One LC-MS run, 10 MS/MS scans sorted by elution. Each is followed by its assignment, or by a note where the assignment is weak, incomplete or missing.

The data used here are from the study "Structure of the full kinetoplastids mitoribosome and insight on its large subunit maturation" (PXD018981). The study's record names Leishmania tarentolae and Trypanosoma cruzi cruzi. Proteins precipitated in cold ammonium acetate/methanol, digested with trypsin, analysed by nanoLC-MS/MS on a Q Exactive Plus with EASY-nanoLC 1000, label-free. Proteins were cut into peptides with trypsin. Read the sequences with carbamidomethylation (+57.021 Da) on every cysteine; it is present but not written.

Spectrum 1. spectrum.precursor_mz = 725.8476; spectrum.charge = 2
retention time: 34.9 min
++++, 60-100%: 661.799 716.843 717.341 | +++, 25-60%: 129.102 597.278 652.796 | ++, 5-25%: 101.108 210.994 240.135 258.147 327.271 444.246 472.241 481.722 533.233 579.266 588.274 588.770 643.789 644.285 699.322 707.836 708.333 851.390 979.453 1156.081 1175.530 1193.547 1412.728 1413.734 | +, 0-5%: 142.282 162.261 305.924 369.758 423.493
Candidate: KEVDQQLQPAEK with a calcium ion in place of two protons (+37.947 Da) (unlocalised)
How sure: about even
Other contenders: n/a
Marked peaks:
a1 101.108
y1-H2O 129.102
b2-H2O 240.135
b2 258.147
a4 444.246
b4 472.241
y8-NH3 2+ 481.722
y10-H2O 2+ 588.274
y10-NH3 2+ 588.770
y10 2+ 597.278
b11-H2O 2+ 643.789
b11-NH3 2+ 644.285
b11 2+ 652.796
y11 2+ 661.799
parent-H2O 2+ 716.843
parent-NH3 2+ 717.341
y7 851.390
y8 979.453
y10-H2O 1175.530
y10 1193.547

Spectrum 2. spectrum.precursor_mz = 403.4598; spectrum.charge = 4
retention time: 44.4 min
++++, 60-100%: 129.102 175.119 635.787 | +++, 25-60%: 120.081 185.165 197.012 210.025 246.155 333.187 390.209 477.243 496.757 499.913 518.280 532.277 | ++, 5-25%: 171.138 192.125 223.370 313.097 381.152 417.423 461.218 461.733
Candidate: IVKKDVEAAAASGSAR and a calcium ion in place of two protons (+37.947 Da), position not fixed by the fragments
How sure: highly likely
Other contenders: n/a
Marked peaks:
y1 175.119
a2 185.165
y2 246.155
y3 333.187
y4 390.209
y5 477.243
b9 2+ 496.757
y15 3+ 499.913
b10 2+ 532.277
y13 2+ 635.787

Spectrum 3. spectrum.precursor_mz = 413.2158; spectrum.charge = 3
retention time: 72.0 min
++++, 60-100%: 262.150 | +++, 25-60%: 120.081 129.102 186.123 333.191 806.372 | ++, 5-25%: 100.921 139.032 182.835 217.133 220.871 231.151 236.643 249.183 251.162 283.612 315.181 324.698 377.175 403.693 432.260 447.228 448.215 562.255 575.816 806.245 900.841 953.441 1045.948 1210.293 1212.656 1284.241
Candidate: VGKFPFNAN[Deamidated]SR
How sure: almost certain
Other contenders: n/a
Marked peaks:
immonium F 120.081
a2 129.102
int GK 186.123
y2 262.150
int GKF 333.191
y3 377.175
y7 2+ 403.693
b4 432.260
y4 448.215
y5 562.255
y7 806.372
y8 953.441

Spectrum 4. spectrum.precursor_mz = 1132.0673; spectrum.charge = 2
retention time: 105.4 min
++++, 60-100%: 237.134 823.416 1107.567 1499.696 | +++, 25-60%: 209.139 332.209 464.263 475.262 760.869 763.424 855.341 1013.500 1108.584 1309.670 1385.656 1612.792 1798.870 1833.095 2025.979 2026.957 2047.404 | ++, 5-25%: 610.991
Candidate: HVLNWLNYDGNLPNHNSVR with an M+1 precursor
How sure: highly likely
Other contenders: n/a
From protein: Uncharacterized protein (C3747_110g63, A0A2V2WDT7); Residues: 278-296
Marked peaks:
a2 209.139
b2 237.134
b3-H2O 332.209
b4 464.263
y4 475.262
b6 763.424
y7 823.416
y17 2+ 1013.500
y10 1107.567
y12 1385.656
y13 1499.696
y14 1612.792
y15 1798.870
y17 2025.979

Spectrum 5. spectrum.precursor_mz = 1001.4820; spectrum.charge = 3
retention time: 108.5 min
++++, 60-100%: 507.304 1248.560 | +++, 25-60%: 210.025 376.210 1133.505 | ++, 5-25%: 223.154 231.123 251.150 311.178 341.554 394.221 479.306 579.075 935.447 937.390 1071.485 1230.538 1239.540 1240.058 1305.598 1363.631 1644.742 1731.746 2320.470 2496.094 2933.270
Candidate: AGKHLPGTVAMAHSGPNQN[Deamidated]GSQFFFNMR
How sure: about even
Other contenders: AGKHLPGTVAMAHSGPN[Deamidated]QNGSQFFFNMR (less likely)
The doubt is over which residue is modified.
Marked peaks for the leading candidate:
int HL-CO 223.154
int HL 251.150
b4-H2O 376.210
b4 394.221
a5 479.306
b5 507.304
b19 2+ 935.447
y19 2+ 1071.485
y9 1133.505
y10-H2O 1230.538
y23-H2O 2+ 1239.540
y23-NH3 2+ 1240.058
y10 1248.560
y14 1644.742
y15 1731.746
y23 2496.094

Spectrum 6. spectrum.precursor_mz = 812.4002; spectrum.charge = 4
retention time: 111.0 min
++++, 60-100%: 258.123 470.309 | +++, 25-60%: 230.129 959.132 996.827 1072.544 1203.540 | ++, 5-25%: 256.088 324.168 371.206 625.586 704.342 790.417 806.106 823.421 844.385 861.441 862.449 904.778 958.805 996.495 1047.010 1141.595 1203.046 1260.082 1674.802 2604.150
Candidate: AWLYEDSVHPHGEKNPRPLCWSDPVVR with an M+2 precursor
How sure: about even
Other contenders: n/a
Marked peaks:
a2 230.129
b2 258.123
int SVH 324.168
b3 371.206
y4 470.309
y22 3+ 861.441
y14 2+ 862.449
y24 3+ 958.805
y24 3+ 13C 959.132
y25 3+ 996.495
y25 3+ 13C 996.827
y18 2+ 1072.544

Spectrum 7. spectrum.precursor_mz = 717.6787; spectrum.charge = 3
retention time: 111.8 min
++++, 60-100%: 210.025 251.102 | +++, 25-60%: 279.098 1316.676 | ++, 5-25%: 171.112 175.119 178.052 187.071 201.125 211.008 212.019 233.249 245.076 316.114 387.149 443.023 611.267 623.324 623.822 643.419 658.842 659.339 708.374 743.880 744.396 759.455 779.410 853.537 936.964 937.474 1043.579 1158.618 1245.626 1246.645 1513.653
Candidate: DYADEAAVASDN[Deamidated]AVDKVQLR
How sure: highly likely
Other contenders: n/a
Marked peaks:
int AV 171.112
y1 175.119
int AD 187.071
int DE 245.076
a2 251.102
b2 279.098
int ADE 316.114
int ADEA 387.149
y11 2+ 623.324
y11 2+ 13C 623.822
y5 643.419
y12 2+ 658.842
y12 2+ 13C 659.339
y13 2+ 708.374
y15 2+ 779.410
y18 2+ 936.964
y18 2+ 13C 937.474
y9 1043.579
y10 1158.618
y11 1245.626
y12 1316.676

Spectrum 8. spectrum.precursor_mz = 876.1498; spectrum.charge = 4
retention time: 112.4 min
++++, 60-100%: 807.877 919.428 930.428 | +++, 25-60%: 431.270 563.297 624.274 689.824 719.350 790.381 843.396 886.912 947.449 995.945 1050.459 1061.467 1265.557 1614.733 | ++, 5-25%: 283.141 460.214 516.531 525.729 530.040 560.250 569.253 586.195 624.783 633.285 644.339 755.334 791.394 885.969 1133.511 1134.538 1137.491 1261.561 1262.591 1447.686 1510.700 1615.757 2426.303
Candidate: RYEQAAAEMSQLMMSSAPANAQADSAEGGDQRK with an M+2 precursor
How sure: almost certain
Other contenders: n/a
From protein: Uncharacterized protein (C3747_24g327, A0A2V2X812); Residues: 336-368
Marked peaks:
int PAN 283.141
y3 431.270
b8 2+ 460.214
b9 2+ 525.729
b4-NH3 560.250
b10 2+ 569.253
b11-H2O 2+ 624.274
b11 2+ 633.285
b12 2+ 689.824
b6 719.350
b13 2+ 755.334
b7 790.381
y16 2+ 807.877
y17 2+ 843.396
y18 2+ 886.912
b8 919.428
y19 2+ 930.428
y9 947.449
y20 2+ 995.945
b9 1050.459
y21 2+ 1061.467
y11 1133.511
b10 1137.491
y12 1261.561
b11 1265.557
y16 1614.733

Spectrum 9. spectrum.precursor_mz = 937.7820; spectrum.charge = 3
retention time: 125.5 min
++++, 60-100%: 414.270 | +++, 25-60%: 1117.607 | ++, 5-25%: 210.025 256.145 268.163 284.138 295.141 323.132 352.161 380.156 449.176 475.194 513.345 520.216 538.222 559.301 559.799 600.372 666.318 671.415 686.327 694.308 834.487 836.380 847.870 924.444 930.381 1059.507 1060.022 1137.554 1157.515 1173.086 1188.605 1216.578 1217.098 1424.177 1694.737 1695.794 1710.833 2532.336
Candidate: GPN[Ammonia-loss]GASAGVAAQHSQCFAPWYASVPGLK
How sure: less likely
Other contenders: n/a
Marked peaks:
int PW-CO 256.145
int PGL 268.163
int PW 284.138
int PN[Ammonia-loss]GA 323.132
a5 352.161
b5 380.156
y4 414.270
b6-H2O 449.176
y5 513.345
b7-H2O 520.216
b7 538.222
y10 2+ 559.301
y10 2+ 13C 559.799
y6 600.372
a9 666.318
y7 671.415
b9 694.308
y8 834.487
b11 836.380
b18 2+ 847.870
y16 2+ 924.444
y19 2+ 1059.507
y10 1117.607
y21 2+ 1137.554
y22 2+ 1173.086
y23 2+ 1216.578
b18 1694.737
y15 1710.833

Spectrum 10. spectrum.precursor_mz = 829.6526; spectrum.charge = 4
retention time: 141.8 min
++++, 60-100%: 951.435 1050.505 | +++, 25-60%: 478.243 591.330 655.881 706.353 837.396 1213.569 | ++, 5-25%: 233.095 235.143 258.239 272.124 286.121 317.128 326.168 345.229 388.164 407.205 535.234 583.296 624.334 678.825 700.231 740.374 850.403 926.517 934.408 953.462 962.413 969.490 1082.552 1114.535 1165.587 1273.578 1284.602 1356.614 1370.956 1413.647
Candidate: GMQAFPLRDGAETIETIAEAYVNMDLATMR with an M+1 precursor
How sure: highly likely
Other contenders: n/a
From protein: Ribosomal protein L7/L12 (ECC02_006777, A0A7J6Y0L3); Residues: 33-62
Marked peaks:
int TM 233.095
int AEA 272.124
b3 317.128
b4 388.164
y3 407.205
y4 478.243
b5 535.234
y5 591.330
b13-H2O 2+ 678.825
y6 706.353
y7 837.396
b16-H2O 2+ 850.403
y8-NH3 934.408
y8 951.435
y9 1050.505
y10 1213.569
y11 1284.602
y12 1413.647